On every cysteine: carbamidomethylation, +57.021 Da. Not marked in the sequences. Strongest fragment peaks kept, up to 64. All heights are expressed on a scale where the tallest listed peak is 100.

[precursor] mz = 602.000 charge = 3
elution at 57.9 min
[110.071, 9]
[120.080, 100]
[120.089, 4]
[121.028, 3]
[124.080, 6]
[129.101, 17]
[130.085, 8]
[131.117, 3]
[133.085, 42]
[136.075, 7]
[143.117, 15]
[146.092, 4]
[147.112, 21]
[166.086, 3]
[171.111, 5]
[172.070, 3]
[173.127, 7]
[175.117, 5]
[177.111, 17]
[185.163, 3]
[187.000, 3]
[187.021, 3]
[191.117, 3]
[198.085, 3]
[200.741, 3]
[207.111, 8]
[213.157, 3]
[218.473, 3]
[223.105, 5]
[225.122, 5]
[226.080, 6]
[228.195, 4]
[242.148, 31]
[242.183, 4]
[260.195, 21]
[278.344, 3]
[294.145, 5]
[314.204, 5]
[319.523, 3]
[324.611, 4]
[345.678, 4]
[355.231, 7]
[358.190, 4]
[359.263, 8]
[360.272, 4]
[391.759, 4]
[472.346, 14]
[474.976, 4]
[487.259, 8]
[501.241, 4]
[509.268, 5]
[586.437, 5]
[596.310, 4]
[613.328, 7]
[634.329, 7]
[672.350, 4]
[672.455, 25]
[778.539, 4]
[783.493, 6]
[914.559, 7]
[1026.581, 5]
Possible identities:
- IQIGNSFENQSILVLK at M+1 (confidence 0.85)
- none of these (confidence 0.15)
Modifications: none | Matched intensity: 60% | Observed mass: 1802.978 Da (M+1 peak)
Interpreted peaks:
[110.071, 9] <unassigned>
[120.080, 100] <immonium F>
[120.089, 4] <unassigned>
[121.028, 3] <unassigned>
[124.080, 6] <unassigned>
[129.101, 17] <y1-H2O>
[130.085, 8] <y1-NH3>
[131.117, 3] <unassigned>
[133.085, 42] <unassigned>
[136.075, 7] <unassigned>
[143.117, 15] <internal IG-CO>
[146.092, 4] <unassigned>
[147.112, 21] <y1>
[166.086, 3] <unassigned>
[171.111, 5] <internal IG>
[172.070, 3] <internal GN>
[173.127, 7] <unassigned>
[175.117, 5] <unassigned>
[177.111, 17] <unassigned>
[185.163, 3] <internal LV-CO>
[187.000, 3] <unassigned>
[187.021, 3] <unassigned>
[191.117, 3] <unassigned>
[198.085, 3] <unassigned>
[200.741, 3] <unassigned>
[207.111, 8] <unassigned>
[213.157, 3] <internal LV>
[218.473, 3] <unassigned>
[223.105, 5] <unassigned>
[225.122, 5] <b2-NH3>
[226.080, 6] <unassigned>
[228.195, 4] <unassigned>
[242.148, 31] <b2>
[242.183, 4] <y2-H2O>
[260.195, 21] <y2>
[278.344, 3] <unassigned>
[294.145, 5] <unassigned>
[314.204, 5] <internal SIL>
[319.523, 3] <unassigned>
[324.611, 4] <unassigned>
[345.678, 4] <unassigned>
[355.231, 7] <b3>
[358.190, 4] <unassigned>
[359.263, 8] <y3>
[360.272, 4] <unassigned>
[391.759, 4] <y7-H2O(2+)>
[472.346, 14] <y4>
[474.976, 4] <unassigned>
[487.259, 8] <unassigned>
[501.241, 4] <unassigned>
[509.268, 5] <b5-NH3>
[586.437, 5] <unassigned>
[596.310, 4] <unassigned>
[613.328, 7] <b6>
[634.329, 7] <unassigned>
[672.350, 4] <unassigned>
[672.455, 25] <y6>
[778.539, 4] <unassigned>
[783.493, 6] <y7-NH3>
[914.559, 7] <y8>
[1026.581, 5] <y9-NH3>

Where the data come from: Organism(s): Homo sapiens. For digestion, trypsin was used. Dissociation method: HCD.